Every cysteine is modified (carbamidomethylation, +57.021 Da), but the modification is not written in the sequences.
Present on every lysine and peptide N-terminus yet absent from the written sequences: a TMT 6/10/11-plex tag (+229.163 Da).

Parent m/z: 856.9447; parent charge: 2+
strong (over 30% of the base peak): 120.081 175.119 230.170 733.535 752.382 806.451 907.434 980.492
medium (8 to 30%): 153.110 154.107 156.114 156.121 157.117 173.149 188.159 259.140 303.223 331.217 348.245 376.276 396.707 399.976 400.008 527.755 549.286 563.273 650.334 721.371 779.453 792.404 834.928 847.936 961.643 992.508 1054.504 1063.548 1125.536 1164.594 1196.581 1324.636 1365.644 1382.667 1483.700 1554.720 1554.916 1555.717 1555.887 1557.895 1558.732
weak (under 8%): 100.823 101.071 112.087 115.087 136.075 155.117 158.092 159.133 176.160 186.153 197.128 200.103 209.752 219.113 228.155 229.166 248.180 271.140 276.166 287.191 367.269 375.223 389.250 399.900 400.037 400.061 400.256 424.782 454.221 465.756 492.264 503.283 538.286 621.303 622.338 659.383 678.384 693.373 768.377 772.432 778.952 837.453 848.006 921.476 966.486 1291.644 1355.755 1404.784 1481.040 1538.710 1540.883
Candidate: TW(+31.99)TAADFAAQITR
Reliability: probable, 90%
Mods: dioxidation on W2 | Calculated mass: 1711.8732 Da | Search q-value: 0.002 | Neutral mass: 1711.875 Da | Order not fixed by the main ion series: none
Identified fragments: 101.071 [Imm-Q] | 112.087 [Imm-R-NH3] | 120.081 [Imm-F] | 158.092 [y1-NH3] | 175.119 [y1] | 200.103 [AQ internal] | 219.113 [FA internal] | 230.170 [intact tag] | 259.140 [y2-NH3] | 271.140 [AAQ internal] | 276.166 [y2] | 303.223 [a1] | 331.217 [b1] | 389.250 [y3] | 549.286 [b2] | 622.338 [a3] | 650.334 [b3] | 659.383 [y6] | 693.373 [a4] | 721.371 [b4] | 792.404 [b5] | 806.451 [y7] | 847.936 [parent-H2O²⁺] | 907.434 [b6] | 921.476 [y8] | 992.508 [y9] | 1054.504 [b7] | 1063.548 [y10] | 1125.536 [b8] | 1164.594 [y11] | 1196.581 [b9] | 1324.636 [b10] | 1365.644 [y12-NH3] | 1382.667 [y12]

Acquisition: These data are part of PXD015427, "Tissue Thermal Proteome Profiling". Sample species: Rattus norvegicus. Digestion: trypsin. Acquired on Q Exactive with HCD.